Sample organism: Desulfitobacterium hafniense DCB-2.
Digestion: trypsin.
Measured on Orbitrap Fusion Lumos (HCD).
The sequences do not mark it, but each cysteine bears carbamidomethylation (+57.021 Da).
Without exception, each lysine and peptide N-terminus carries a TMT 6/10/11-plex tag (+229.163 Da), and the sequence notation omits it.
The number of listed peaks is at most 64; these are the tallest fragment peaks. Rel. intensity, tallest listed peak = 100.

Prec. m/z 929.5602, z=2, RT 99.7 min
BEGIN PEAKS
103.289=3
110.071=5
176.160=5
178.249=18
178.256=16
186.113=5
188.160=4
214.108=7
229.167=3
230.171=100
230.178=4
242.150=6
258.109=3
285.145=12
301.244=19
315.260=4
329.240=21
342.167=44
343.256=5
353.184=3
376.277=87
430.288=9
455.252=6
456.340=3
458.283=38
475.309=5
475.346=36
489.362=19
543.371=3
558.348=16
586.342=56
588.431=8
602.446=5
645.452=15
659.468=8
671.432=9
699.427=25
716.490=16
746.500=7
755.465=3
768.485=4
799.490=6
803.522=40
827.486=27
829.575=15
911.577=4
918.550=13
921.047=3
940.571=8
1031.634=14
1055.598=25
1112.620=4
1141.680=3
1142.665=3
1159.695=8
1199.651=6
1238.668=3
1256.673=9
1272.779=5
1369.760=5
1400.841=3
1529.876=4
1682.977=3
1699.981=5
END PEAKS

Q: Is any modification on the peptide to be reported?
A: No.

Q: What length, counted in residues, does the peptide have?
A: 13 residues.

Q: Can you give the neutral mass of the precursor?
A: From (m/z − 1.00728) × 2 we get 1857.106 Da.

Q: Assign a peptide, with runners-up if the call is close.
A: VEQIQLDGSGLLK
Estimated confidence: high

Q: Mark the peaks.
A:
* 230.17 = tag ion
* 242.15 = int QI
* 258.11 = int EQ
* 301.24 = a1
* 329.24 = b1
* 376.28 = y1
* 430.29 = a2
* 458.28 = b2
* 489.36 = y2
* 558.35 = a3
* 586.34 = b3
* 602.45 = y3
* 659.47 = y4
* 671.43 = a4
* 699.43 = b4
* 746.50 = y5
* 799.49 = a5
* 803.52 = y6
* 827.49 = b5
* 918.55 = y7
* 921.05 = parent-NH3 2+
* 940.57 = b6
* 1031.63 = y8
* 1055.60 = b7
* 1112.62 = b8
* 1141.68 = y9-H2O
* 1142.67 = y9-NH3
* 1159.70 = y9
* 1199.65 = b9
* 1238.67 = b10-H2O
* 1256.67 = b10
* 1272.78 = y10
* 1369.76 = b11
* 1400.84 = y11
* 1529.88 = y12

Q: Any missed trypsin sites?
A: None were missed.

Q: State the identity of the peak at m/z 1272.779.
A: Identity of m/z 1272.779: y10 - the last 10 residues (IQLDGSGLLK), charge 1+.